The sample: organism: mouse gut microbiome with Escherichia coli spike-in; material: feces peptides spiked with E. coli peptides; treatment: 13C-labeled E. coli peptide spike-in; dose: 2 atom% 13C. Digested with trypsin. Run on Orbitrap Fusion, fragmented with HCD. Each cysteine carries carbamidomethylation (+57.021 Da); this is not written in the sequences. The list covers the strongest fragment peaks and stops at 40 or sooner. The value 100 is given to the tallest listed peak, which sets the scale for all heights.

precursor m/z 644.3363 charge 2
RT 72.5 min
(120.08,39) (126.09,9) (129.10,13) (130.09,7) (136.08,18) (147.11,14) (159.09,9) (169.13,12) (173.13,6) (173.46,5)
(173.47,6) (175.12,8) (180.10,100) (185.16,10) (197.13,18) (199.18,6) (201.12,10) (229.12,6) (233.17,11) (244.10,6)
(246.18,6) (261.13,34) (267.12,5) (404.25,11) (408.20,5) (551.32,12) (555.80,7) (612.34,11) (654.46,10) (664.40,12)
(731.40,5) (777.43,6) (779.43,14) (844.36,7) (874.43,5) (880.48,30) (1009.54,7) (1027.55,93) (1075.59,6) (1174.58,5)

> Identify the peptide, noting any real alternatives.
LM(ox)FTDLFGTVK
Conf.: near certain
Alternative assignments: none close

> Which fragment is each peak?
1027.55 y9, 120.08 imm(F), 261.13 b2, 880.48 y8, 197.13 b2-CH4SO, 779.43 y7, 147.11 y1, 129.10 y1-H2O, 551.32 y5, 664.40 y6, 612.34 precursor-CH4SO(2+), 404.25 y4, 201.12 internal-TV, 1009.54 y9-H2O, 130.09 y1-NH3, 246.18 y2, 173.13 internal-TV-CO, 229.12 internal-DL, 1174.58 y10, 408.20 b3